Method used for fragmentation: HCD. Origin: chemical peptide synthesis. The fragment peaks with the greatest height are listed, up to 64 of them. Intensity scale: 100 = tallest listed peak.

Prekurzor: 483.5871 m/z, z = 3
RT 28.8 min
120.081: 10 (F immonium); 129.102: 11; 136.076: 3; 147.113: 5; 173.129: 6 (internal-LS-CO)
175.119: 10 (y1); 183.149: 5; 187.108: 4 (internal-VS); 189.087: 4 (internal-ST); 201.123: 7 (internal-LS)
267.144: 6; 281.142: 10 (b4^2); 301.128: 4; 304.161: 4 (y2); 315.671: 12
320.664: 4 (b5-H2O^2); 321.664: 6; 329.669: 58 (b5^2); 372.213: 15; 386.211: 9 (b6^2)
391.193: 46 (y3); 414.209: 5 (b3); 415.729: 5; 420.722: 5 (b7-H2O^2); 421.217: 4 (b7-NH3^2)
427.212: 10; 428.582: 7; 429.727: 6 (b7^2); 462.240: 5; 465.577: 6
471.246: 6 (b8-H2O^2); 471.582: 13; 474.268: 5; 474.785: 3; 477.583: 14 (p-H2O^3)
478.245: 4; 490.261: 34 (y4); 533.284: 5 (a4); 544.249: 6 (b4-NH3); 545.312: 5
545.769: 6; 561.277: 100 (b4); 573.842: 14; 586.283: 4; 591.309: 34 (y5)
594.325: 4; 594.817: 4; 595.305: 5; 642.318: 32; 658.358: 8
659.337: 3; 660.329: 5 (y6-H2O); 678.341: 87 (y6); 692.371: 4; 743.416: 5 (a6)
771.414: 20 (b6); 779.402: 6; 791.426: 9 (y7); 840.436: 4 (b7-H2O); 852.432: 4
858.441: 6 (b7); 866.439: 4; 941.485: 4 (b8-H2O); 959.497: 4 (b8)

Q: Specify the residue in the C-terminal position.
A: It is arginine (R).

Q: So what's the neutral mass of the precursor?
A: Taking the proton mass 1.00728 off the m/z and then multiplying by 3 gives 1447.739 Da.

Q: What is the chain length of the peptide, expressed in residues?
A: 12 residues.

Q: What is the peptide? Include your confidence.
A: QREFPLSTVSER - very high